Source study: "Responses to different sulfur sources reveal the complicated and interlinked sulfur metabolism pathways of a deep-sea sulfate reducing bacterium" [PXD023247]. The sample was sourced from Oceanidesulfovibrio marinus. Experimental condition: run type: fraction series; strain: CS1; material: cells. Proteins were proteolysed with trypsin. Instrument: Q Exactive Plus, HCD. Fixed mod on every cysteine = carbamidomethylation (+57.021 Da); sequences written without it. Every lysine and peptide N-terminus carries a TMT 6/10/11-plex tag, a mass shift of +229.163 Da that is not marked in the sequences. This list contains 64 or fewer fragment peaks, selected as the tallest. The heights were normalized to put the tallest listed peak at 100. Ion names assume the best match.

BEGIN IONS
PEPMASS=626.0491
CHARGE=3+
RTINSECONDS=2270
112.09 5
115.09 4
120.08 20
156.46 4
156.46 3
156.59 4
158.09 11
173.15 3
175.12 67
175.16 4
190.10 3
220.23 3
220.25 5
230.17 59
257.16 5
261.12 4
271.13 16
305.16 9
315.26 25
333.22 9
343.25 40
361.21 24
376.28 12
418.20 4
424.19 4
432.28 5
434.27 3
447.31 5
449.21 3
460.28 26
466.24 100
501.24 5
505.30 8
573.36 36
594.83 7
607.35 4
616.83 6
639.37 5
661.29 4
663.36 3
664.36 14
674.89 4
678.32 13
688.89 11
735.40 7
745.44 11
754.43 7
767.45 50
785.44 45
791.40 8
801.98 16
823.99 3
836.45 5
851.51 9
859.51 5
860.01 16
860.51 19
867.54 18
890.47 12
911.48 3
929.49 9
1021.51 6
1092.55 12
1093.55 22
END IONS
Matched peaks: 112.09 = imm R-NH3, 158.09 = y1-NH3, 175.12 = y1, 230.17 = cleaved tag, 257.16 = y2-NH3, 315.26 = a1, 343.25 = b1, 434.27 = y8 2+, 505.30 = b7 2+, 639.37 = b10 2+, 674.89 = y12-NH3 2+, 688.89 = b11 2+, 745.44 = b12 2+, 754.43 = b5, 767.45 = y14 2+, 801.98 = b13 2+, 851.51 = b14 2+, 867.54 = y8
Ranked matches:
#1 IPADQVRPGNVLLVR | 99%
PTMs: only the fixed ones; Bonds covered: 8 of 14; Order not fixed by the main ion series: P2-Q5, V6-R7, P8-N10